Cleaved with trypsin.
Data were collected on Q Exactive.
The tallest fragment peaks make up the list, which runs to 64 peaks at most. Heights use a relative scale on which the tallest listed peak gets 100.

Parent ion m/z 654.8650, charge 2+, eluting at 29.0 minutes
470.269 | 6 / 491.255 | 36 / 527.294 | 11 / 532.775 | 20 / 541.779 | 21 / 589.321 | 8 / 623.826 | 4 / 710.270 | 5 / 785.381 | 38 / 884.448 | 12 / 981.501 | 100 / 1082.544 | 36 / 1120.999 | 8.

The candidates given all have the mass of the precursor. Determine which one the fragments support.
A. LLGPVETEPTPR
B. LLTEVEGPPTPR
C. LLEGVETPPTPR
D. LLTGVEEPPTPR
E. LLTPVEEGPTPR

Answer E: LLTPVEEGPTPR. Per candidate, the matched b and y ions number 3 for A, 5 for B, 3 for C, 5 for D and 8 for E.

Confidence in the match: 99%
Assigned peaks:
| m/z | ion |
|---|---|
| 470.269 | y4 |
| 491.255 | y9^2 |
| 527.294 | y5 |
| 532.775 | y10-H2O^2 |
| 541.779 | y10^2 |
| 589.321 | y11-H2O^2 |
| 785.381 | y7 |
| 884.448 | y8 |
| 981.501 | y9 |
| 1082.544 | y10 |